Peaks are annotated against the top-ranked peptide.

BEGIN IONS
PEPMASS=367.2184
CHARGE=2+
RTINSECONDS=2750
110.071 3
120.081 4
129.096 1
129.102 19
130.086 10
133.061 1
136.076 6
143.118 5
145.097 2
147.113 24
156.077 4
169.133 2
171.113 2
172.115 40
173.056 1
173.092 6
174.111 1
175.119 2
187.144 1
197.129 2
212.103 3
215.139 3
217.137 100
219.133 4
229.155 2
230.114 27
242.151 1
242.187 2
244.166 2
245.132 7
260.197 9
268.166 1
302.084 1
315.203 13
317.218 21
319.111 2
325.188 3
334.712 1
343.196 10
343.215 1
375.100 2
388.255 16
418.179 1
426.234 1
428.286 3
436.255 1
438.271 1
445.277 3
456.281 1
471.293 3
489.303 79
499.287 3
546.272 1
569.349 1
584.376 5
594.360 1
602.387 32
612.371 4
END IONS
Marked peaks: 147.113 (y1); 260.197 (y2); 317.218 (y3); 388.255 (y4); 489.303 (y5); 602.387 (y6); 245.132 (b2); 129.102 (y1-H2O); 130.086 (y1-NH3); 242.187 (y2-H2O); 471.293 (y5-H2O); 584.376 (y6-H2O); 217.137 (a2); 143.118 (internal-GL-CO); 145.097 (internal-TA-CO); 171.113 (internal-GL); 173.092 (internal-TA); 187.144 (internal-IT-CO); 197.129 (internal-IT-H2O); 212.103 (internal-TAG-H2O); 215.139 (internal-IT); 230.114 (internal-TAG); 242.151 (internal-AGL); 343.196 (internal-ITAG)
Peptide call: MITAGLK (0.99)
Error: +2.5 ppm
Matched intensity: 76%
Bond coverage: 6 of 6
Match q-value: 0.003
Neutral mass: 732.422 Da
Stretches of unproven order: none

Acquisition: The sample was digested using trypsin. MS instrument: Orbitrap Exploris 480 | fragmentation: HCD.